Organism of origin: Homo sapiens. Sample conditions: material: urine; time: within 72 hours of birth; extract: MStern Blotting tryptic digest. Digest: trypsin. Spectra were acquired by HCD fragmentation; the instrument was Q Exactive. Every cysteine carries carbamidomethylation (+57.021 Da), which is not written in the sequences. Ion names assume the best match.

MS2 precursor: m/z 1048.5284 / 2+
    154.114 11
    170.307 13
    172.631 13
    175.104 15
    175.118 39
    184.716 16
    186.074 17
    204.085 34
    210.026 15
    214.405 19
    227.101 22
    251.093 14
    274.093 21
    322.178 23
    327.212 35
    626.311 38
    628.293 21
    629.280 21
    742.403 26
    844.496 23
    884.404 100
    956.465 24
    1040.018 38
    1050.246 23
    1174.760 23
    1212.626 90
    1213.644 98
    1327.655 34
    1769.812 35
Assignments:
175.12,y1
742.40,y6
1212.63,y10
1327.66,y11
1769.81,y15
327.21,b3
884.40,b8
628.29,b11^2+
626.31,y5-17
1040.02,prec-17^2+
227.10,internal PE
Top candidate: LGRPSEEDEELVVPELER - very likely, 90%
Modifications: none; Calculated monoisotopic mass: 2095.0433 Da; Matched intensity: 53%; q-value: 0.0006; Protein match: A disintegrin and metalloproteinase with thrombospondin motifs 1 (ADAMTS1, Q9UHI8); Location: 50-67; Taxon: Homo sapiens; Observed mass: 2095.042 Da; Order not shown by the fragments: L1-R3, P4-E7, E9-L11, V13-E17